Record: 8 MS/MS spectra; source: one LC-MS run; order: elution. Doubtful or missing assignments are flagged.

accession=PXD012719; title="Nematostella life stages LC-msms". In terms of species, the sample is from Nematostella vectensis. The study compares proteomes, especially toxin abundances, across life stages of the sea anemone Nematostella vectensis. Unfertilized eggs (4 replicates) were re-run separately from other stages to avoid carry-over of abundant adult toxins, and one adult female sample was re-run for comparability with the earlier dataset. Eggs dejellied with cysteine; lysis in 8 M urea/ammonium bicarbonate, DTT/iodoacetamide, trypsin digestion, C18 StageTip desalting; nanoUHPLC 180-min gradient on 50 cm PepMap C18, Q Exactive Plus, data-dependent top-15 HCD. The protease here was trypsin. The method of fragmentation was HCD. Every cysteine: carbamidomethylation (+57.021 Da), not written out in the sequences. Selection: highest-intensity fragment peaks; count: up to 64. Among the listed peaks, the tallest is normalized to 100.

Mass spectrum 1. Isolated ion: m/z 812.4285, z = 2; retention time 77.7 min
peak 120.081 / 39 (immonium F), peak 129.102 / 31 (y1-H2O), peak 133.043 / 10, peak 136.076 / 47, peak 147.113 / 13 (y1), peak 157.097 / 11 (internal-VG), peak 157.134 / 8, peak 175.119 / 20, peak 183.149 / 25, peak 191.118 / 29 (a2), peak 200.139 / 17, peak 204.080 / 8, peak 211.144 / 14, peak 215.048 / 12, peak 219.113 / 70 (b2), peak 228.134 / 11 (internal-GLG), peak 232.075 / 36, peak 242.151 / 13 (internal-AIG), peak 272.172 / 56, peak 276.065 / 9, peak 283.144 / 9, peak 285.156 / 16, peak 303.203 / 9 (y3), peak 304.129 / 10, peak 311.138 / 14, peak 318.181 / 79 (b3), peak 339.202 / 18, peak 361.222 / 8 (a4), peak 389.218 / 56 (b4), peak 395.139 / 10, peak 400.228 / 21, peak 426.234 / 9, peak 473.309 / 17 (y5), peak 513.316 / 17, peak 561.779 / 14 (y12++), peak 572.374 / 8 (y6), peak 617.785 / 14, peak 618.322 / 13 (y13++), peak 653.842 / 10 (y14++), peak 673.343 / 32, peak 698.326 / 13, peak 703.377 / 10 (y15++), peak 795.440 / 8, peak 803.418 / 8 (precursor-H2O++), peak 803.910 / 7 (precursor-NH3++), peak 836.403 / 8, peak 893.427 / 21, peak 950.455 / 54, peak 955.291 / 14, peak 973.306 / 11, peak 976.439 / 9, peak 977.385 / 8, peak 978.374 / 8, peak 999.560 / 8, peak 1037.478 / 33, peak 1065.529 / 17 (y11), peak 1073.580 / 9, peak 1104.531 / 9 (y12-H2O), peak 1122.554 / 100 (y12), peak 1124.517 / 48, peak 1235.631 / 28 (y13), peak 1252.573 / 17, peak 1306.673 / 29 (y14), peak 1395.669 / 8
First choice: AFVAIGDSN[Ammonia-loss]GHVGLGVK
Estimated probability: 70%
Alternative assignments: none

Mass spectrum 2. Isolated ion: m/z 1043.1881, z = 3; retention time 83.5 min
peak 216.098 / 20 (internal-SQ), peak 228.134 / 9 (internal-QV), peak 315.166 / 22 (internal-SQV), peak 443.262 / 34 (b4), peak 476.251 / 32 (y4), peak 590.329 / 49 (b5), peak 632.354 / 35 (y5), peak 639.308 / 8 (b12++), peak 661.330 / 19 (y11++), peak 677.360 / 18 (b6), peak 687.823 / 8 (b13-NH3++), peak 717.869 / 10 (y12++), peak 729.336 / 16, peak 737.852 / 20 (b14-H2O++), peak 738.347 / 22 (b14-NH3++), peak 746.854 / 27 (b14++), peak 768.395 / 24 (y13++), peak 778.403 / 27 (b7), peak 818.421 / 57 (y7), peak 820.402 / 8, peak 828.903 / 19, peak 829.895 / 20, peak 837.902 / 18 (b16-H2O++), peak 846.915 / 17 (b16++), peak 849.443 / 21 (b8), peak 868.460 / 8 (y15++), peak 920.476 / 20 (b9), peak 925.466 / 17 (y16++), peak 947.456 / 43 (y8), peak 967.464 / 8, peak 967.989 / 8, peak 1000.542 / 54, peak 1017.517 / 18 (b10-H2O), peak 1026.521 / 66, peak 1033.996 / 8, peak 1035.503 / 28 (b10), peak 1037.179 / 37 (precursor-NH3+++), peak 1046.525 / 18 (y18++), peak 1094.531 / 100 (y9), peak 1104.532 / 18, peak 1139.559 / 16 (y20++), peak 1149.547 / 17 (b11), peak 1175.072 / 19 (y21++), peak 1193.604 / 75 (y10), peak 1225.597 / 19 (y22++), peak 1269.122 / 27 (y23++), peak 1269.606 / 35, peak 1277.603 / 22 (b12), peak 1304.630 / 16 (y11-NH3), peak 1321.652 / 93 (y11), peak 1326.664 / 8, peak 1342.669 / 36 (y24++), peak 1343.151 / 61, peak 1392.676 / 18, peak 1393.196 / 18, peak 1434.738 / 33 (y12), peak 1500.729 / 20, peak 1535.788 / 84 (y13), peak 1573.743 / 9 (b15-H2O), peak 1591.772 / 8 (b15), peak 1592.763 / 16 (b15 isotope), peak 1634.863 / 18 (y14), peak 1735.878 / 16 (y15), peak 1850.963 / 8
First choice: KSQVFSTAADNQNTVTIQVFEGERPMTK with an M+1 precursor
Estimated probability: 99%
Alternative assignments: none
Modifications: none | Elemental formula: C134H216N38O46S | Intensity explained: 77% | Order not shown by the fragments: K1-V4, G22-E23, P25-K28

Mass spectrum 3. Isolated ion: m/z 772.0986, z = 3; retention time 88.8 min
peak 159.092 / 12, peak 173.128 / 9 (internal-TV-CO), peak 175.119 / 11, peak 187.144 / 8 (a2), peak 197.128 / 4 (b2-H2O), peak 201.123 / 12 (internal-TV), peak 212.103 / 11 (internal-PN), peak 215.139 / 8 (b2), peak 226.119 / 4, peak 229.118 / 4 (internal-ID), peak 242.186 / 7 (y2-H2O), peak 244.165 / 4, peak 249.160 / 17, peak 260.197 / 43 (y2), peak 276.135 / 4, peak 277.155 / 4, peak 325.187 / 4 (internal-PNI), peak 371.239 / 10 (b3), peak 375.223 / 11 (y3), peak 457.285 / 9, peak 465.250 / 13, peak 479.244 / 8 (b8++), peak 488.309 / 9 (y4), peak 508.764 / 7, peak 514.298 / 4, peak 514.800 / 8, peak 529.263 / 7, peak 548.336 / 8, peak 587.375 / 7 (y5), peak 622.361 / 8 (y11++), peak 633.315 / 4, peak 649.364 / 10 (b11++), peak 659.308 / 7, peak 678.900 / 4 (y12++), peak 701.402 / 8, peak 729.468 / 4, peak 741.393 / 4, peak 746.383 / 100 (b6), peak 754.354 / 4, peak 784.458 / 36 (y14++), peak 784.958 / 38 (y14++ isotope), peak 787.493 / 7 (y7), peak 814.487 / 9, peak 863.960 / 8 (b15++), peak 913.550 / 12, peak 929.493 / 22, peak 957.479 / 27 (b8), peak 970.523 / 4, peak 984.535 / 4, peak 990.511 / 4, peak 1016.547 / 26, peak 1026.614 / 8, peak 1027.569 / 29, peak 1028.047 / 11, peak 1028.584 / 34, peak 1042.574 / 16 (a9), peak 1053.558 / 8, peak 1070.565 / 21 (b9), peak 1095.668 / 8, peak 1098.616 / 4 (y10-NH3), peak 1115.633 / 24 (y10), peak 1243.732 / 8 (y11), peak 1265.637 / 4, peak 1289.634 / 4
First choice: TIRYPDPNIKVNDTVVIDIK with an M+1 precursor
Estimated probability: 99%
Alternative assignments: none
Modifications: none | Elemental formula: C104H173N27O32 | Intensity explained: 59% | Order not shown by the fragments: T1-I2, Y4-D6, P7-N8, N12-D13, T14-V15, I19-K20

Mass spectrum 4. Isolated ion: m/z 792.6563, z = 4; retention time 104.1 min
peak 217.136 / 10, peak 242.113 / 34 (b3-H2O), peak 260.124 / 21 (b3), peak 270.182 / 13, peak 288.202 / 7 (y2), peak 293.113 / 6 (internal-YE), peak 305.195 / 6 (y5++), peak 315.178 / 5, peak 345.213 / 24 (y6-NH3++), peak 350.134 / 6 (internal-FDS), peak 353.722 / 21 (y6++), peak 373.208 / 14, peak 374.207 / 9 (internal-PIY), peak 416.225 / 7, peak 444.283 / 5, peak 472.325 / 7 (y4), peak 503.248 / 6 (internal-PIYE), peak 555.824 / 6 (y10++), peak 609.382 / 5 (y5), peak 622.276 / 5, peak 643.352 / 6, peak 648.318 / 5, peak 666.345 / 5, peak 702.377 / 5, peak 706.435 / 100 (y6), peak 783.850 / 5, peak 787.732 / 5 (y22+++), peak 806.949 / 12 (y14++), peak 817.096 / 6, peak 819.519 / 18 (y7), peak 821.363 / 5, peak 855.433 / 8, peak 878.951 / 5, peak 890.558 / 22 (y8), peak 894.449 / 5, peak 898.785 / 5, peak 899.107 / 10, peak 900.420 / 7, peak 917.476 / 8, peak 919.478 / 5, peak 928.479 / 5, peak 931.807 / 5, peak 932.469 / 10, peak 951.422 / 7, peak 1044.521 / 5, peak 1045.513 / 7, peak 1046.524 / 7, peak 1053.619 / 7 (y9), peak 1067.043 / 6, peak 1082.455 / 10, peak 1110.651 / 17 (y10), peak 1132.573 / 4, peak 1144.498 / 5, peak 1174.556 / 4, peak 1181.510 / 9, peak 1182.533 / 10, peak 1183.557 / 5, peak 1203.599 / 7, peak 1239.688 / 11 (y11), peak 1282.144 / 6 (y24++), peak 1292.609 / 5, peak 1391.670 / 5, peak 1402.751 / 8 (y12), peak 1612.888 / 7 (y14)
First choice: TTGVVFDSGDGVSHN[Ammonia-loss]VPIYEGYALPHAILR
Estimated probability: 35%
Alternative assignments: none

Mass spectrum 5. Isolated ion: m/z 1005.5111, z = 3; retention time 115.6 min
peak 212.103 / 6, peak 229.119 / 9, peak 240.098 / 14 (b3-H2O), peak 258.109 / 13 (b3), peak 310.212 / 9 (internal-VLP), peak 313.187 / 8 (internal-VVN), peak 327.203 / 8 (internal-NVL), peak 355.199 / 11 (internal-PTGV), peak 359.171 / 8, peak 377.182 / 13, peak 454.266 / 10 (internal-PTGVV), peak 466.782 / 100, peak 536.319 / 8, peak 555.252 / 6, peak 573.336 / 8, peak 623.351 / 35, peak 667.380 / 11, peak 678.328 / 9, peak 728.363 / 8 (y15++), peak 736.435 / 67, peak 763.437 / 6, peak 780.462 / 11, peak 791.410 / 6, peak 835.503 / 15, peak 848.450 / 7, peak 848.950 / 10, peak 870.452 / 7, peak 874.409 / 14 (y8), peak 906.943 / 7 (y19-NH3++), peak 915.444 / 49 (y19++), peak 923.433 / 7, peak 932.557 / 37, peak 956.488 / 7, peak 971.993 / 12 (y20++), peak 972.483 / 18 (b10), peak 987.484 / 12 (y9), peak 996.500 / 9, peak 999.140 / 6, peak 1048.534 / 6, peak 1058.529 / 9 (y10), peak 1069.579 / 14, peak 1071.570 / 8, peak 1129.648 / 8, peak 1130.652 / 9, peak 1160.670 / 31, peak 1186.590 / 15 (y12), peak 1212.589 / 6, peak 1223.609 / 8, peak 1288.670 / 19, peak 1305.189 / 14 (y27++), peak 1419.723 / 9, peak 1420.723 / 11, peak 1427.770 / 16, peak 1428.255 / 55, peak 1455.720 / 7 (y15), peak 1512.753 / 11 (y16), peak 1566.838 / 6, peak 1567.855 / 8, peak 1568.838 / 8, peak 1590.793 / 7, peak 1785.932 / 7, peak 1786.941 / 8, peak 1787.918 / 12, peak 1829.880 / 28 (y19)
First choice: EAGFPTGVVNVLPGYGPTAGAAISSHMGIDK with an M+1 precursor
Estimated probability: 90%
Alternative assignments: none
Modifications: none | Elemental formula: C134H209N35O42S | Intensity explained: 29% | Order not shown by the fragments: E1-G3, P5-N10, P13-Y15, P17-A19, G20-A21, S24-K31

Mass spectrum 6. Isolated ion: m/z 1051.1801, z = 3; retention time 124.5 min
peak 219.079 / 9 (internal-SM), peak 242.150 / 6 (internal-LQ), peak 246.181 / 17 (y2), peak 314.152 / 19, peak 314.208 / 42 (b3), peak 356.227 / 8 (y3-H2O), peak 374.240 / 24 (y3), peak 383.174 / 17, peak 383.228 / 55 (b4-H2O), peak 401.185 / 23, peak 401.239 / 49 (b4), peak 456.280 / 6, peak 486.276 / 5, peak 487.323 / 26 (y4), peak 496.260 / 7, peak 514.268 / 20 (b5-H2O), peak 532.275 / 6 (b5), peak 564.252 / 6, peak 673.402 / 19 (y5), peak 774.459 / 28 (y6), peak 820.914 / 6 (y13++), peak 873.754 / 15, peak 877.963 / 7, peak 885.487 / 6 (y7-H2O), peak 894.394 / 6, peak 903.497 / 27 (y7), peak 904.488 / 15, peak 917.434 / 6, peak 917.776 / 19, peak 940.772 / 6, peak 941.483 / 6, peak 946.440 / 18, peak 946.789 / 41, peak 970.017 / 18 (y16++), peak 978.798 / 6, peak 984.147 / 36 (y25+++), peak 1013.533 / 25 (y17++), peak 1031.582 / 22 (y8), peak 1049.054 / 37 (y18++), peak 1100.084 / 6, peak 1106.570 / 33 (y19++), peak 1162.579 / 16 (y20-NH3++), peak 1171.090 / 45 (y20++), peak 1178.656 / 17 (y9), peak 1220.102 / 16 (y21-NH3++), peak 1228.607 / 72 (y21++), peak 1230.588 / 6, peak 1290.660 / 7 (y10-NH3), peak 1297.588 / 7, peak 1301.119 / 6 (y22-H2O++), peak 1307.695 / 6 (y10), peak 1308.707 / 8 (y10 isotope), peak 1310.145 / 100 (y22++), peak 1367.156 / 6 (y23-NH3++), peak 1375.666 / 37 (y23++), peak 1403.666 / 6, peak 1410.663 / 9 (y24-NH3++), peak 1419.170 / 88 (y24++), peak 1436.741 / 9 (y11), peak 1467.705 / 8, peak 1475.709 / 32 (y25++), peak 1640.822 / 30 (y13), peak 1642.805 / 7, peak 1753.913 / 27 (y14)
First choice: SIISMYDEDASGKLGFEEFKETWLQVK with an M+1 precursor
Estimated probability: 99%
Alternative assignments: none
Modifications: none | Elemental formula: C143H216N32O46S | Intensity explained: 80% | Order not shown by the fragments: S1-I2, G12-K13, G15-F16, V26-K27

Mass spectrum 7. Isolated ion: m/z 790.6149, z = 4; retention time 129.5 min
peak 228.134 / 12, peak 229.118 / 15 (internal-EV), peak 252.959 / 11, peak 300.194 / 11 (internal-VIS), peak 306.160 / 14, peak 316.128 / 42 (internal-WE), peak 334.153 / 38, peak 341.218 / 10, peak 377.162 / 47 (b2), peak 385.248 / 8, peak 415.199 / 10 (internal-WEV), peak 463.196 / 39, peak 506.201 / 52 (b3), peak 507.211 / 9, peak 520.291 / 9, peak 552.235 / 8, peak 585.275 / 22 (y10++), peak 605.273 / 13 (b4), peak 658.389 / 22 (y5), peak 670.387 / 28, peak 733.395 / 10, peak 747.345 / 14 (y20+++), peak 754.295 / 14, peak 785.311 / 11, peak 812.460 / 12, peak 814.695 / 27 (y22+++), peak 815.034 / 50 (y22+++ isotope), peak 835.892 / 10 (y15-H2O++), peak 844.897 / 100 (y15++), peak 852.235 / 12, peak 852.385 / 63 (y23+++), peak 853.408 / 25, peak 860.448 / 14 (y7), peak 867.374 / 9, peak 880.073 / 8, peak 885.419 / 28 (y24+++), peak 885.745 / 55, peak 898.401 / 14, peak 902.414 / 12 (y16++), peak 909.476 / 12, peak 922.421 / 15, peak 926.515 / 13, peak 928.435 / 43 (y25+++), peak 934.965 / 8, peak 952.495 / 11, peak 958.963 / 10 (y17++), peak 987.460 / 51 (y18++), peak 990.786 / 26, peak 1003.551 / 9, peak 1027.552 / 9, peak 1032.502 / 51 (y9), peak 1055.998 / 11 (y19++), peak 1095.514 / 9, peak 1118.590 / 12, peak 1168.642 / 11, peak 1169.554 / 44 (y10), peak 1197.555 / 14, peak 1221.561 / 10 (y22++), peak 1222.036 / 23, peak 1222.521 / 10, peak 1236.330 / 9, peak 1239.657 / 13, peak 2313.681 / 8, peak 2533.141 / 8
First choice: [Carbamyl]-FWEVISDEHGIDPTGTYHGDSDLQLER
Estimated probability: 65%
Alternative assignments: none

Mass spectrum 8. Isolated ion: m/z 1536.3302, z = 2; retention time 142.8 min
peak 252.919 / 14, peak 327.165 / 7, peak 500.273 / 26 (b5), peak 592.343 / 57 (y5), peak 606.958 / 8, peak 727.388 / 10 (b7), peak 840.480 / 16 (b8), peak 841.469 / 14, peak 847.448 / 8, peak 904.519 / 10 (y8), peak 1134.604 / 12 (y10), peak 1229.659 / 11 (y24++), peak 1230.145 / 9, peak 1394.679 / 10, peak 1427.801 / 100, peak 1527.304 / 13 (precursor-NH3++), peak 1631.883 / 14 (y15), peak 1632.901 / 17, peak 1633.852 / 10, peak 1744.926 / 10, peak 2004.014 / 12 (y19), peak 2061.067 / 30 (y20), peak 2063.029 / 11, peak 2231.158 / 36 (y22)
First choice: AITDVINIGIGGSDLGPLMVTEALQPYGKK with an M+1 precursor
Estimated probability: 90%
Alternative assignments: none
Modifications: none | Elemental formula: C137H228N34O43S | Intensity explained: 53% | Order not shown by the fragments: A1-V5, G9-I10, G12-L15, G16-V20, T21-E22, A23-Q25, P26-K30